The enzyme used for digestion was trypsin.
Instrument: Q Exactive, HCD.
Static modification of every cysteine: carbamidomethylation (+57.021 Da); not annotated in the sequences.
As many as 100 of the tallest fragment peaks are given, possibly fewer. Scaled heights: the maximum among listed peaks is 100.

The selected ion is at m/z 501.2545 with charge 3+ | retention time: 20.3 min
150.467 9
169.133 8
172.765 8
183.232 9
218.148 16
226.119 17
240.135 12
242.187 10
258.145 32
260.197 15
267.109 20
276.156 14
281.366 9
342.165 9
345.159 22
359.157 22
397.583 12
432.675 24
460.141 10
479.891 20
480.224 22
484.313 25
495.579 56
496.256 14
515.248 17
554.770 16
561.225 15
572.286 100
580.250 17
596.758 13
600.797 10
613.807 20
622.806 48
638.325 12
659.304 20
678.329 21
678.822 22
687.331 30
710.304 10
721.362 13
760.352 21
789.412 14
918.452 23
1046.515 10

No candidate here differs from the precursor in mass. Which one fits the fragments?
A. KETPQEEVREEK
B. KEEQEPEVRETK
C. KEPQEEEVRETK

Answer: A
Match counts for b and y ions: 10 for A, 5 for B and 4 for C.

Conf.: 99%
Peak assignments:
internal-PQ: 226.12
b2-H2O: 240.14
b2: 258.15
y2: 276.16
b3-NH3: 342.17
p-NH3+++: 495.58
y8-NH3++: 515.25
y9++: 572.29
b10++: 613.81
y10++: 622.81
b11++: 678.33
y11-NH3++: 678.82
y11++: 687.33
y6: 789.41
y7: 918.45
y8: 1046.52